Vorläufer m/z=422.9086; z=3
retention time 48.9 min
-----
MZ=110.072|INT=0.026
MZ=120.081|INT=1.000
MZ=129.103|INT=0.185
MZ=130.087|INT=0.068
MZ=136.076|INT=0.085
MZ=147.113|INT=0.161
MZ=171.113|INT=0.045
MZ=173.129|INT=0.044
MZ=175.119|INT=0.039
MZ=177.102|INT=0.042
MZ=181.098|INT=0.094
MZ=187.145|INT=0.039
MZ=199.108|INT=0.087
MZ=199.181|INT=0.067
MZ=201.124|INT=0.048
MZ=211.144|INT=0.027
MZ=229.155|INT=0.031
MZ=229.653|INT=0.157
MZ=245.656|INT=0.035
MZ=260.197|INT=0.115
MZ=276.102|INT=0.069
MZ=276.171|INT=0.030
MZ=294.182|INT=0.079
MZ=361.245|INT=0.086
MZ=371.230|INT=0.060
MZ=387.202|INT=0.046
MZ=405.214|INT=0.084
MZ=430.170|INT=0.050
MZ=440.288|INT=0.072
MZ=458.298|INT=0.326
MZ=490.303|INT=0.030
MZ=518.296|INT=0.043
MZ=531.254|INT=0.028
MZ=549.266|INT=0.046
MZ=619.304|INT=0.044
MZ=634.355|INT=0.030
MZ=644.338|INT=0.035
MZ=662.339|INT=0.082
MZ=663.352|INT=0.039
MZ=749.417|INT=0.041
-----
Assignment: KFEISGFPTIK
Est. probability: 99%
Other candidates: none close
Modifications: none
Chemical formula: C61H95N13O16
Monoisotopic mass: 1265.7020 Da
Precursor error: +1.6 ppm
Share of listed intensity explained: 77%
Bonds covered: 7 of 10
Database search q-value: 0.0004
Neutral mass: 1265.704 Da
Residues the ladder does not order: K1-F2, S5-F7
Fragment ions: 147.113 is y1 | 260.197 is y2 | 361.245 is y3 | 458.298 is y4 | 229.653 is y4 2+ | 749.417 is y7 | 276.171 is b2 | 405.214 is b3 | 518.296 is b4 | 129.103 is y1-H2O | 130.087 is y1-NH3 | 440.288 is y4-H2O | 294.182 is y5-H2O 2+ | 387.202 is b3-H2O | 644.338 is b6-H2O | 490.303 is a4 | 171.113 is internal-PT-CO | 173.129 is internal-IS-CO | 181.098 is internal-PT-H2O | 199.108 is internal-PT | 201.124 is internal-IS | 120.081 is imm(F)

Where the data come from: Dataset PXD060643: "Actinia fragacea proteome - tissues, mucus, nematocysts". The sample analysed here came from Actinia fragacea. The proteins were cleaved with trypsin. Fragmentation by HCD; spectra measured on Q Exactive HF.